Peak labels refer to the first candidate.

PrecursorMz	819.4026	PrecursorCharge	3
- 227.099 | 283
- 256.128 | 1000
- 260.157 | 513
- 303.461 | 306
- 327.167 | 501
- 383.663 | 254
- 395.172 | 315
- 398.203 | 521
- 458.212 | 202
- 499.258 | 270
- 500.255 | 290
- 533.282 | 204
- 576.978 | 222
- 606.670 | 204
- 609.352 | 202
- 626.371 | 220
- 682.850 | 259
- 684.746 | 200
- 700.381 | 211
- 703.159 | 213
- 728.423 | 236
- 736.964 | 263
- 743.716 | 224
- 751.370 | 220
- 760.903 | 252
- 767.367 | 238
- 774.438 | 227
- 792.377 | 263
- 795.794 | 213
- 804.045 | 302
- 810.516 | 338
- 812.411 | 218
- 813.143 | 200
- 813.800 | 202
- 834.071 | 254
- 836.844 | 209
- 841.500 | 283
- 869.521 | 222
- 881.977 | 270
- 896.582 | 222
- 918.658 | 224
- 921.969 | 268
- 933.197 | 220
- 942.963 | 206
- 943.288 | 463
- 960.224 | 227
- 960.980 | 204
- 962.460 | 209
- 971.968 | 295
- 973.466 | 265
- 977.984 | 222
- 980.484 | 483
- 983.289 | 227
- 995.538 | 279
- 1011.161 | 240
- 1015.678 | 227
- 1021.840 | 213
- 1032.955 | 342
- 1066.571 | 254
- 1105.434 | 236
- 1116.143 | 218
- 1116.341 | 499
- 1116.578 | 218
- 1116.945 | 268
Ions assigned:
260.157 y2+ +LQ
256.128 b3+ +[+42.0106]-AAA
327.167 b4+ +A
398.203 b5+ +A
499.258 b6+ +T
533.282 b11++
751.370 b15-H2O++
960.980 b19-NH3++
Leading candidate: [+42.0106]-AAAAATPRLEAPEPMPSYAQMLQ (prob. 90%)
PTMs: acetylation on the N-terminus; Theoretical neutral mass: 2455.1876 Da; Mass error: -0.6 ppm; Matched intensity: 19%; Backbone bonds with an ion: 6 of 22; Species: Mus musculus; Order not shown by the fragments: A1-A3, P7-A11, P12-M21, L22-Q23

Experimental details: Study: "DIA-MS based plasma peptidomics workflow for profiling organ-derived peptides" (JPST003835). Organism of origin: Mus musculus. Sample conditions: material: cerebellum; extract: endogenous peptide extract. The samples were not digested with a protease. The instrument in this experiment was timsTOF HT.